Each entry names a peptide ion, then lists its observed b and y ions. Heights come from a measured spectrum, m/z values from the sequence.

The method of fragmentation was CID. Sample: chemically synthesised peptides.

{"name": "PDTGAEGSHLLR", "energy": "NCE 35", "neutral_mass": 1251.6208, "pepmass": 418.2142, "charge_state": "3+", "mzs": [965.432,939.501,882.479,852.348,811.442,715.289,682.399,628.257,625.378,578.291,571.236,538.346,520.778,483.220,470.254,442.193,441.743,426.678,406.225,401.287,371.156,341.703,314.135,313.193,288.203,269.677,213.087,201.147,175.119], "intensities": [1,20,15,9,73,9,166,16,44,566,65,145,1000,39,308,182,182,46,458,236,17,496,85,32,109,208,263,38,63], "assignment": ["b10","y9","y8","b9","y7","b8","y6","b7","y5","y11++","b6","y4","y10++","b10++","y9++","b5","y8++","b9++","y7++","y3","b4","y6++","b3","y5++","y2","y4++","b2","y3++","y1"]}

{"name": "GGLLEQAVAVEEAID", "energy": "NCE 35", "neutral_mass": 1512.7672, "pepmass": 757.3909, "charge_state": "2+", "mzs": [1286.647,1267.653,1196.616,1173.563,1067.573,1044.521,938.531,916.462,845.425,839.462,768.425,746.357,675.320,669.357,598.320,576.251,470.261,447.209,341.218,318.166,247.129,228.134], "intensities": [10,380,53,63,139,55,1000,54,84,206,363,294,193,140,127,655,46,61,32,16,48,2], "assignment": ["y12","b13","b12","y11","b11","y10","b10","y9","y8","b9","b8","y7","y6","b7","b6","y5","b5","y4","b4","y3","y2","b3"]}

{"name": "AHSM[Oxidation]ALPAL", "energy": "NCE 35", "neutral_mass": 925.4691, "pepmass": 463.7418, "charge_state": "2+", "mzs": [855.439,795.382,724.345,718.380,631.348,627.292,514.208,484.313,443.171,428.223,413.276,398.195,362.676,314.150,300.192,296.135,222.089,209.103,203.139,132.102], "intensities": [1,138,6,4,2,1000,22,3,6,2,23,220,112,12,833,2,1,2,11,5], "assignment": ["y8","b8","b7","y7","y6","b6","b5","y5","b4","y8++","y4","b8++","b7++","b6++","y3","b3","b4++","b2","y2","y1"]}

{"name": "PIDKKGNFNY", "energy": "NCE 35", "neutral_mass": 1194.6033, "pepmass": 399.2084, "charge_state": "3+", "mzs": [900.494,870.447,753.425,639.382,614.257,582.361,549.783,507.772,493.241,454.266,450.751,443.193,435.727,377.216,371.680,326.171,320.195,296.124,291.684,227.637,211.144,182.081], "intensities": [2,4,1,1,2,5,46,1000,27,12,77,14,88,17,1,87,2,15,6,2,50,351], "assignment": ["b8","y7","b7","b6","y5","b5","y9++","b9++","y8++","b4","b8++","y3","y7++","b7++","y6++","b3","b6++","y2","b5++","b4++","b2","y1"]}

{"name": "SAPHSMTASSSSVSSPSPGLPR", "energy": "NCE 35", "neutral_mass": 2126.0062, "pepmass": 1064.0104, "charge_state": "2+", "mzs": [1968.944,1952.902,1871.892,1855.849,1742.765,1734.833,1685.744,1647.801,1588.691,1516.760,1501.659,1415.713,1404.606,1344.675,1317.574,1257.643,1230.542,1170.611,1131.474,1083.579,1044.442,1020.494,996.547,976.955,957.409,936.449,928.428,897.479,871.886,870.377,867.920,843.375,824.404,810.447,794.849,783.345,751.333,723.415,712.308,708.360,702.807,672.841,659.291,629.325,626.362,611.261,566.240,542.293,539.330,522.724,480.220,442.277,393.188,385.256], "intensities": [5,13,89,233,25,433,12,306,248,683,19,498,347,855,259,460,366,443,97,302,103,51,227,53,175,128,20,984,65,211,28,1,5,489,4,260,2,1000,136,6,6,4,12,7,73,98,9,5,429,12,72,18,62,16], "assignment": ["y20","b21","y19","b20","b19","y18","b18","y17","b17","y16","b16","y15","b15","y14","b14","y13","b13","y12","b12","y11","b11","y21++","y10","b21++","b10","y19++","b20++","y9","b19++","b9","y18++","b18++","y17++","y8","b17++","b8","b16++","y7","b7","y15++","b15++","y14++","b14++","y13++","y6","b6","b12++","y11++","y5","b11++","b5","y4","b4","y3"]}